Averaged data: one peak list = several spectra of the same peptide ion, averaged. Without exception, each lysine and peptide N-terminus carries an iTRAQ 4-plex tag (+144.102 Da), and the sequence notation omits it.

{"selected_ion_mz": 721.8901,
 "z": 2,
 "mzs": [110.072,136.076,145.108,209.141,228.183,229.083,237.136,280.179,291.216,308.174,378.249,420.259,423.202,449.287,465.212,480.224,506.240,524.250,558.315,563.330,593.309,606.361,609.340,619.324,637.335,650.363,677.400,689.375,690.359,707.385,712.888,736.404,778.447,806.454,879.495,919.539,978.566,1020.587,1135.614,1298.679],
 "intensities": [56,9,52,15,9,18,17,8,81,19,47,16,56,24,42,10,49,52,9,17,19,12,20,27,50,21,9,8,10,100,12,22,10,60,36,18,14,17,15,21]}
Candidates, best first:
1) YDTLVGSNASK	confident
Calculated monoisotopic mass: 1441.7656 Da; Matched intensity: 72%; Cleavages seen: 10 of 10; Protein: Multidrug resistance protein 1 (PF3D7_0523000, Q7K6A5); Position in protein: 552-562; Residues whose order the peaks leave open: none
Assigned peaks:
291.216	y1
378.249	y2
449.287	y3
563.330	y4
650.363	y5
707.385	y6
806.454	y7
919.539	y8
1020.587	y9
1135.614	y10
308.174	b1
423.202	b2
524.250	b3
637.335	b4
736.404	b5
689.375	y6-18
690.359	y6-17
506.240	b3-18
619.324	b4-18
280.179	a1
609.340	a4
712.888	prec-18^2
136.076	Y immonium
145.108	intact tag

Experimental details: Sample source (organism): Plasmodium falciparum. Peptides were fragmented with HCD.